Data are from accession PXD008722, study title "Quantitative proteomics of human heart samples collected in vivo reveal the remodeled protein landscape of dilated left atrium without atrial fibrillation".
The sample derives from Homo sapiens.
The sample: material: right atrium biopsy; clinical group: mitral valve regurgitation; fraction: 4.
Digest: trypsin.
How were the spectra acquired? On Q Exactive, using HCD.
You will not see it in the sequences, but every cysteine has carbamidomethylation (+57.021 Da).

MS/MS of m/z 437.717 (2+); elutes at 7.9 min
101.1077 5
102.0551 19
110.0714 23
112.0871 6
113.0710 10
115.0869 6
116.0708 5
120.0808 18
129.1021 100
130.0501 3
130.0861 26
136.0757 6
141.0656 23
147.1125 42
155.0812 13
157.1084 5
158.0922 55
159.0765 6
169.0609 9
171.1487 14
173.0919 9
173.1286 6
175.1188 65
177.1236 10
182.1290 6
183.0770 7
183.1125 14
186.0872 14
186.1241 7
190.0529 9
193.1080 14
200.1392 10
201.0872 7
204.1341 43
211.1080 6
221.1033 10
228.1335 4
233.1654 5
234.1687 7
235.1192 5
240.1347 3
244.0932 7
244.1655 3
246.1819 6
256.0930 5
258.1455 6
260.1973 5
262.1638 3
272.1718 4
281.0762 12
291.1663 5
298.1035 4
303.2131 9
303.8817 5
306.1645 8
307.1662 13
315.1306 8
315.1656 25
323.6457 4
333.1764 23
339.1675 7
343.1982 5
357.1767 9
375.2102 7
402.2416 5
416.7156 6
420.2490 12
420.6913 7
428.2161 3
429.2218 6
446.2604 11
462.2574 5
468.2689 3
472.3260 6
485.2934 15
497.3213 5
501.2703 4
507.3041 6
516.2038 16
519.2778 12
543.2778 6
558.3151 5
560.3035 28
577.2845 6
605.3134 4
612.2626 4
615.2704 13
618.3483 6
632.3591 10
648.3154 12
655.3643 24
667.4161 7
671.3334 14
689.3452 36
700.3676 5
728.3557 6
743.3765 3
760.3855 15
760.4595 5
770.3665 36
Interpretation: NAENLEGK
How sure: confident, 99%
Mods: none | Molecular formula: C35H59N11O15 | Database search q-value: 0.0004 | From protein: Thyroid receptor-interacting protein 11 (TRIP11, Q15643) | Organism: Homo sapiens
Fragment assignments:
- immonium K, 101.1077
- immonium E, 102.0551
- y1-18, 129.1021
- y1-17, 130.0861
- y1, 147.1125
- a2, 158.0922
- b2-17, 169.0609
- b2, 186.0872
- y2-18, 186.1241
- y2, 204.1341
- b3-17, 298.1035
- b3, 315.1306
- y3-18, 315.1656
- y3, 333.1764
- int ENL-18, 339.1675
- int ENL, 357.1767
- int AENL, 428.2161
- y4, 446.2604
- y5-17, 543.2778
- y5, 560.3035
- y6-18, 671.3334
- y6, 689.3452
- y7, 760.3855